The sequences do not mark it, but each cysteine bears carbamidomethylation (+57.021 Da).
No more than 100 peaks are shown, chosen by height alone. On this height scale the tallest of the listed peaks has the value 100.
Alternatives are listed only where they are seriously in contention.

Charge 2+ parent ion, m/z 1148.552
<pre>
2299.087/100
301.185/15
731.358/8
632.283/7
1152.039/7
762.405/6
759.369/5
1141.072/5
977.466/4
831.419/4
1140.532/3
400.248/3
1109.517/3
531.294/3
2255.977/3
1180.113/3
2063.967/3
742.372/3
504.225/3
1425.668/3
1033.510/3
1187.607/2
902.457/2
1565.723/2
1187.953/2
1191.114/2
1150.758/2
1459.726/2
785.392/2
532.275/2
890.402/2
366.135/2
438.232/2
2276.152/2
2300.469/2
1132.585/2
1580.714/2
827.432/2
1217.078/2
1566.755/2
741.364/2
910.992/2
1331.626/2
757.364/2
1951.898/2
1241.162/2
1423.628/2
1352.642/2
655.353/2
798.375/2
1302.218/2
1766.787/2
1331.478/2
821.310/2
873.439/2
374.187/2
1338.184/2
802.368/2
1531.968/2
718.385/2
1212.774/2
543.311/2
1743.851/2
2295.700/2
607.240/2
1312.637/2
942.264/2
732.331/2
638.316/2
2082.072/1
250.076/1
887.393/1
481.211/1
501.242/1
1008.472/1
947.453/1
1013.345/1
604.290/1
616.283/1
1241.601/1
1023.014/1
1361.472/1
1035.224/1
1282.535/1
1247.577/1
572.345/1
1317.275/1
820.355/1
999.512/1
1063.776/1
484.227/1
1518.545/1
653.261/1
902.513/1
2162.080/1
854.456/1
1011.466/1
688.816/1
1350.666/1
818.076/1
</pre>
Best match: MLGAMQVSQYGDLANWMVPGK
Confidence: 0.99
PTMs: none
Elemental formula: C101H158N26O29S3
Explained intensity: 17%
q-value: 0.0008
Observed mass: 2295.089 Da
Residues the ladder does not order: M1-M5, S8-Q9, G11-L13, N15-W16, P19-K21
Ion assignments: 301.185 -> y3, 400.248 -> y4, 504.225 -> b5, 531.294 -> y5, 604.290 -> a6, 632.283 -> b6, 731.358 -> b7, 831.419 -> y7, 902.457 -> y8, 1109.517 -> b10, 1187.607 -> y11, 1350.666 -> y12, 1565.723 -> y14

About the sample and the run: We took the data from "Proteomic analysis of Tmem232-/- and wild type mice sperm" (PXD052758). Species of origin: Mus musculus. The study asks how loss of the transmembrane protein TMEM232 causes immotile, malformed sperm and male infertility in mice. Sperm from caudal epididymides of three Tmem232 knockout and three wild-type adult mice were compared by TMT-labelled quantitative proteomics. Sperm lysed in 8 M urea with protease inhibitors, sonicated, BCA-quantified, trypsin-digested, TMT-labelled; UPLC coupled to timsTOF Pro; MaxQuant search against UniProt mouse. Sample conditions: material: sperm from caudal epididymis; time: 8 weeks old; multiplexed genotypes: Tmem232 knockout and wild type. Protein cleavage by trypsin. These spectra were measured on timsTOF Pro. Fragments with a clear isotope pattern were recalculated as singly charged ions.